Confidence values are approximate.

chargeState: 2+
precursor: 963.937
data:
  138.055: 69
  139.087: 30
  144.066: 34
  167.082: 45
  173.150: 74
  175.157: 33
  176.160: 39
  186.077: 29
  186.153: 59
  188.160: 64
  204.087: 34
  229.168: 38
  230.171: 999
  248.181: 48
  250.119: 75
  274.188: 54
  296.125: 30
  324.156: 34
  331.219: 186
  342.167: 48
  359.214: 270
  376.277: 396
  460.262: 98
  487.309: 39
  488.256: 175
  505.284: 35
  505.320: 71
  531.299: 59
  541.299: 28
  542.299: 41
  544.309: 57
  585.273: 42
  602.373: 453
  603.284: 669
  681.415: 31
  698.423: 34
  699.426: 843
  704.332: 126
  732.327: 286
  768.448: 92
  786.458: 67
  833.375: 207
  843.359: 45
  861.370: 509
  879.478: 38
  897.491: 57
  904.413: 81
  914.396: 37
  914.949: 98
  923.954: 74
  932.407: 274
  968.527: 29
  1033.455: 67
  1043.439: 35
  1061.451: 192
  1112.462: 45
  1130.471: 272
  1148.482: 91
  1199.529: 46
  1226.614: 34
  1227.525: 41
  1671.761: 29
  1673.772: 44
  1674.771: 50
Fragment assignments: 376.277 [y1] | 505.320 [y2] | 602.373 [y3] | 699.426 [y4] | 359.214 [b1] | 488.256 [b2] | 603.284 [b3] | 732.327 [b4] | 861.370 [b5] | 932.407 [b6] | 1061.451 [b7] | 487.309 [y2-H2O] | 681.415 [y4-H2O] | 768.448 [y5-H3PO4] | 897.491 [y6-H3PO4] | 968.527 [y7-H3PO4] | 1226.614 [y9-H3PO4] | 585.273 [b3-H2O] | 843.359 [b5-H2O] | 914.396 [b6-H2O] | 1043.439 [b7-H2O] | 1130.471 [b8-H3PO4] | 1227.525 [b9-H3PO4] | 331.219 [a1] | 460.262 [a2] | 704.332 [a4] | 833.375 [a5] | 904.413 [a6] | 1033.455 [a7] | 914.949 [parent-H3PO4^2] | 324.156 [int. PPE] | 230.171 [intact tag]
Best match: [+229.1629]-EEDEEAES[+79.9663]PPEK[+229.1629] [very strong, 99%]
PTMs: a TMT 6/10/11-plex tag on the N-terminus, phosphorylation on S8 and a TMT 6/10/11-plex tag on K12
Matched intensity: 82%
Bond coverage: 11 of 11
Protein: Nuclear ubiquitous casein and cyclin-dependent kinase substrate 1 (Nucks1, Q80XU3)
Location: 207-218
Precursor neutral mass: 1925.859 Da
Stretches of unproven order: none

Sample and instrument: This sample is of Mus musculus origin. Sample conditions: strain: C57BL/6J; material: pancreatic islets.